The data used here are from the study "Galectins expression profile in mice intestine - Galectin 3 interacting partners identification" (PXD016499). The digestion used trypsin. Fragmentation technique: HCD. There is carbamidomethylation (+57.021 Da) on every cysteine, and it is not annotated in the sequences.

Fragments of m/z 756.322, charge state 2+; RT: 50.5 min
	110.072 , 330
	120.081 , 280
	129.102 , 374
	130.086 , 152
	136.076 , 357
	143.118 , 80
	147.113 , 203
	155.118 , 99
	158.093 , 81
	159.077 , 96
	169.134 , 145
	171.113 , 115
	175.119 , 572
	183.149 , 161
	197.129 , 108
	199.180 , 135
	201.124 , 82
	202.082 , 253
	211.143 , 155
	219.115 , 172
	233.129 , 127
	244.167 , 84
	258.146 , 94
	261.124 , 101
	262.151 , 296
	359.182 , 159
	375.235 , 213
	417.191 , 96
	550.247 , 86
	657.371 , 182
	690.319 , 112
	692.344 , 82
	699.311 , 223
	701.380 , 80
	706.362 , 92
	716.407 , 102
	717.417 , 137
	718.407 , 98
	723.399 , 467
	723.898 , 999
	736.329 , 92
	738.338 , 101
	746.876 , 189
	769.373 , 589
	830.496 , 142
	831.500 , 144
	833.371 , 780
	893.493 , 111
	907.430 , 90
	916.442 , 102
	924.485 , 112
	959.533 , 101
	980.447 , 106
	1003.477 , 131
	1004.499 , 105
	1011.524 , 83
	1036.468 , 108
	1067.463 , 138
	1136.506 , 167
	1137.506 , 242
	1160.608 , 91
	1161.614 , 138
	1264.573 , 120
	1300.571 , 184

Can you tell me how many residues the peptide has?
13 residues in total.

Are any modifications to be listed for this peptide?
Yes, as follows: oxidation on M12.

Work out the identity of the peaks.
175.119  y1
550.247  y4
736.329  y5
833.371  y6
417.191  y6^2
980.447  y7
1067.463  y8
159.077  b2
158.093  y1-NH3
769.373  y6-CH4SO
916.442  y7-CH4SO
1003.477  y8-CH4SO
120.081  imm. F

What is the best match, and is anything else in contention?
  ASNGDSFPWNNM[+15.9949]R | 0.99

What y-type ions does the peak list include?
y1, y4, y5, y6, y7 and y8.